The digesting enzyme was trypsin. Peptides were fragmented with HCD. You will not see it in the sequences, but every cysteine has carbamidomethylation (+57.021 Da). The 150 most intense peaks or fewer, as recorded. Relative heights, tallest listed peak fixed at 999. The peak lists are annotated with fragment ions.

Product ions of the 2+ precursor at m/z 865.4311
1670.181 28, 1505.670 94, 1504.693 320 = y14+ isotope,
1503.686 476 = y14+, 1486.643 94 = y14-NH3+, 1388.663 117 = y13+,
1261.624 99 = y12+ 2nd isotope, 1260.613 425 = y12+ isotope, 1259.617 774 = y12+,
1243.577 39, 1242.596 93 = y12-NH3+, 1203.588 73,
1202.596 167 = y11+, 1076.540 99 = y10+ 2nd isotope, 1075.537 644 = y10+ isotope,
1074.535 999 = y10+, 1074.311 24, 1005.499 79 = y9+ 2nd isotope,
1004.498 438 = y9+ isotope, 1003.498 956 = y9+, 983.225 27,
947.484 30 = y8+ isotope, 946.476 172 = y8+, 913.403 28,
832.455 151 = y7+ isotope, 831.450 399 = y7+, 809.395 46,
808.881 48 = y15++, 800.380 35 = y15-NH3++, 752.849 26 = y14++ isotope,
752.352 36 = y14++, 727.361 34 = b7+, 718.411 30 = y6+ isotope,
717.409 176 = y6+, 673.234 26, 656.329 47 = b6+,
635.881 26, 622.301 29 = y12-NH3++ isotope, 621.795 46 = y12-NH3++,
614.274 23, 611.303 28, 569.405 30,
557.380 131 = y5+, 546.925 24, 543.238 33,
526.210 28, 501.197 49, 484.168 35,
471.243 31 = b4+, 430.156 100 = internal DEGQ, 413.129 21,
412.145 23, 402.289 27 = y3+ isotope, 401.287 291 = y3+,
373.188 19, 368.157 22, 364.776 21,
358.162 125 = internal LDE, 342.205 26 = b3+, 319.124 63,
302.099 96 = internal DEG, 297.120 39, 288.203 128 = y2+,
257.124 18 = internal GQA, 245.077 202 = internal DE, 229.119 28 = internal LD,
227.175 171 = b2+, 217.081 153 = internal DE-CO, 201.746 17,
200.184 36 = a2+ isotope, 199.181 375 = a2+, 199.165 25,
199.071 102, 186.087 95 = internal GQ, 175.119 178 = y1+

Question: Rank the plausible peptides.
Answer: LLDEGQAGDNCGVLLR
Est. probability: 99%

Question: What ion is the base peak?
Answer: m/z 1074.535 is identified as y10+, representing the last 10 residues (AGDNCGVLLR), charge 1+.

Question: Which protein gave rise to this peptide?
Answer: Elongation factor Tu (tuf, Q6MJ00, Bdellovibrio bacteriovorus), residues 267 to 282.

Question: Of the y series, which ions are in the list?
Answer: y1, y2, y3, y5, y6, y7, y8, y9, y10, y11, y12, y13, y14 and y15.